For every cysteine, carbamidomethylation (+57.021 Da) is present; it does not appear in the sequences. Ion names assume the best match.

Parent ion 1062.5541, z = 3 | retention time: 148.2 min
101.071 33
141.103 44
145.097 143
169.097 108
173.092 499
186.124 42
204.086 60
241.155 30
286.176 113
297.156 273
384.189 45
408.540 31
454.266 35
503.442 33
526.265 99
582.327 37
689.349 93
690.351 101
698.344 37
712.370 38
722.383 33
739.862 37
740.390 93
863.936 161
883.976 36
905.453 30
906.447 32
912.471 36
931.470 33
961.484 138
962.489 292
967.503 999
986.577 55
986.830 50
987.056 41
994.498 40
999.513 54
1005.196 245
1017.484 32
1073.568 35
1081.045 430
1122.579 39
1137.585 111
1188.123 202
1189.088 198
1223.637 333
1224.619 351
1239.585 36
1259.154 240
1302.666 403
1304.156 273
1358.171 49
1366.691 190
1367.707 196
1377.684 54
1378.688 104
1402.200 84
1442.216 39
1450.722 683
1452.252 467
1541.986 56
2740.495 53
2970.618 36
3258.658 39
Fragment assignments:
imm(Q) 101.071
internal PA-CO 141.103
a2 145.097
internal PA 169.097
b2 173.092
b3 286.176
internal PAQ 297.156
internal PAQS 384.189
b5 454.266
internal PAQSAA 526.265
b6 582.327
y12++ 689.349
b8-H2O 722.383
y13++ 739.862
b8 740.390
b10 912.471
y8 994.498
y19++ 1081.045
y9 1122.579
y20++ 1137.585
y21++ 1188.123
y22++ 1223.637
y23++ 1259.154
y24++ 1302.666
y25-NH3++ 1358.171
y25++ 1366.691
y12 1377.684
y26++ 1402.200
b28++ 1442.216
y27++ 1450.722
Proposed peptides:
1. TALPAQSAATLPARTQETPSAQMEGFLNRK - 99%
Chemical formula: C136H225N41O45S
Monoisotopic mass: 3184.6299 Da
Bond coverage: 15 of 29
From protein: Spectrin beta chain, non-erythrocytic 1 (SPTBN1, Q01082)

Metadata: Material from Homo sapiens was analysed. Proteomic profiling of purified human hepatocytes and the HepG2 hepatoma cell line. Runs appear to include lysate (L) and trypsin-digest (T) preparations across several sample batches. Sample details: method: Q Exactive, LC-MS/MS. The digesting enzyme was trypsin. Note that fragmentation was by HCD.